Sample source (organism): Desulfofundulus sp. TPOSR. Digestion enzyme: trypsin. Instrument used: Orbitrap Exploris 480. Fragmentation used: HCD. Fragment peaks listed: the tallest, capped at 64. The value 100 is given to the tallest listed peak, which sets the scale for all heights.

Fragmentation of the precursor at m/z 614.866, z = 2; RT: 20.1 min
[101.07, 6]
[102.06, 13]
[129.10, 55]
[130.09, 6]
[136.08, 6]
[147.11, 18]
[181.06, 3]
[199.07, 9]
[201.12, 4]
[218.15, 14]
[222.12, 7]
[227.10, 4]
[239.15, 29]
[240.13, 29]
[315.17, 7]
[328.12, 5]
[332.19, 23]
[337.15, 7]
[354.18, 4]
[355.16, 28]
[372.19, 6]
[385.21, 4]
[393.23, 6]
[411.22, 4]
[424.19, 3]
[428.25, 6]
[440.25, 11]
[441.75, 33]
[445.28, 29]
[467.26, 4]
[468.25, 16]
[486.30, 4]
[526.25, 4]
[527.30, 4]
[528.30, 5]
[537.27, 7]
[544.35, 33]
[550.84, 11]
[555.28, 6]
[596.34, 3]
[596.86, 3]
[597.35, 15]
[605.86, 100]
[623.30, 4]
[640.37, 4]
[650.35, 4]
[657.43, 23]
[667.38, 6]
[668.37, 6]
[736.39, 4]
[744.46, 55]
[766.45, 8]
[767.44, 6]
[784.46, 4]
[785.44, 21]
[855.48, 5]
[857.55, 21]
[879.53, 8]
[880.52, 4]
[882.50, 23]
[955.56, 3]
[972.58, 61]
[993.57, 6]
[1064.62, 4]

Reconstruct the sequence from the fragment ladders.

The precursor has m/z 614.866 and charge 2+, which gives a neutral mass of 1227.717 Da.

Reading the y ions from the C-terminus, with water plus a proton (19.018) as the start:
y1 147.11: +128.09 = K
y2 218.15: +71.04 = A
y3 332.19: +114.04 = N
y4 445.28: +113.09 = L/I
y5 544.35: +99.07 = V
y6 657.43: +113.08 = L/I
y7 744.46: +87.03 = S
y8 857.55: +113.09 = L/I
y9 972.58: +115.03 = D
Intact peptide (MH+) less the final y ion: 256.14 = a gap that fits K + Q (order open)

b series, reading in from the N-terminus, initial value a proton (1.007):
b? 372.19: +371.18 = a stretch of undetermined residues
b? 784.46: +412.27 = a stretch of undetermined residues

Combined: [gap 256.14]DLSLVLNAK. These steps give only the mass of each gap. L is written for L/I.

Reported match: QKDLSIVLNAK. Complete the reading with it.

256.14: QK, 256.154 by calculation
Total: 1227.719 Da calculated, 1227.717 Da from the precursor.

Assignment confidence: highly likely, 90%
Peak assignments: 101.07 is a1 | 129.10 is y1-H2O | 130.09 is y1-NH3 | 147.11 is y1 | 201.12 is y2-NH3 | 218.15 is y2 | 239.15 is b2-H2O | 240.13 is b2-NH3 | 315.17 is y3-NH3 | 332.19 is y3 | 354.18 is b3-H2O | 355.16 is b3-NH3 | 372.19 is b3 | 428.25 is y4-NH3 | 445.28 is y4 | 467.26 is b4-H2O | 468.25 is b4-NH3 | 544.35 is y5 | 550.84 is y10^2 | 555.28 is b5-NH3 | 605.86 is p-H2O^2 | 657.43 is y6 | 667.38 is b6-H2O | 668.37 is b6-NH3 | 744.46 is y7 | 766.45 is b7-H2O | 784.46 is b7 | 857.55 is y8 | 879.53 is b8-H2O | 880.52 is b8-NH3 | 955.56 is y9-NH3 | 972.58 is y9 | 993.57 is b9-H2O | 1064.62 is b10-H2O